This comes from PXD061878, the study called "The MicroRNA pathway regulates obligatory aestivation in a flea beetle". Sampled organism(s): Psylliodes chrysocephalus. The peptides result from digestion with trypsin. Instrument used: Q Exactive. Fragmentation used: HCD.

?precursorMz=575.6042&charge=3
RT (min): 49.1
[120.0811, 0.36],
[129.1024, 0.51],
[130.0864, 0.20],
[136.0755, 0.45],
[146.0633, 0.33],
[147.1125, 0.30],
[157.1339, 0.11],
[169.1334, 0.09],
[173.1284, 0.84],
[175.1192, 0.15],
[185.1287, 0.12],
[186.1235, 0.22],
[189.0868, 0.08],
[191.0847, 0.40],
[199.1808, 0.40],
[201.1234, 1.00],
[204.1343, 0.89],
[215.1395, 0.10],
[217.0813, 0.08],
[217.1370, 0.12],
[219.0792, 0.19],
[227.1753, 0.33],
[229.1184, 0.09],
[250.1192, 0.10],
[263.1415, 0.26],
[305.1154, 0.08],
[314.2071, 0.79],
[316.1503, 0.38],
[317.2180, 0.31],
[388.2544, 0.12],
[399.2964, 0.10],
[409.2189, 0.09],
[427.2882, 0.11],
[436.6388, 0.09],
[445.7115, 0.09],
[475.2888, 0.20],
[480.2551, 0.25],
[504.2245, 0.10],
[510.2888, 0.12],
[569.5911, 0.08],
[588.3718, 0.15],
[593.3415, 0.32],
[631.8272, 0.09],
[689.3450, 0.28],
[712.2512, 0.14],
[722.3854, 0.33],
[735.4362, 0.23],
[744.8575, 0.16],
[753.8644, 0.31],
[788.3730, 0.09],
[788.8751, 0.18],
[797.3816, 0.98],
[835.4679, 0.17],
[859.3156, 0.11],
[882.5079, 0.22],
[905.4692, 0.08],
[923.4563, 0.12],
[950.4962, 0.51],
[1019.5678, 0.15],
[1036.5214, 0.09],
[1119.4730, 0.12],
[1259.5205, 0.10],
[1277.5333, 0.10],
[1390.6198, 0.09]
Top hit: MSEDNEHFFLSAIGK (0.99)
Formula: C76H113N19O25S
Calculated mass: 1723.7876 Da
Error: +1.9 ppm
Backbone bonds with an ion: 13 of 14
Species: Psylliodes chrysocephalus
Annotated peaks: y1 147.11, y2 204.13, y3 317.22, y4 388.25, y5 475.29, y6 588.37, y7 735.44, y8 882.51, y9 1019.57, y9^2 510.29, y11^2 631.83, y12^2 689.35, y13^2 753.86, y14^2 797.38, b2 219.08, y1-H2O 129.10, y1-NH3 130.09, y2-H2O 186.12, y13-H2O^2 744.86, y14-H2O^2 788.37, y14-NH3^2 788.88, a2 191.08, imm. F 120.08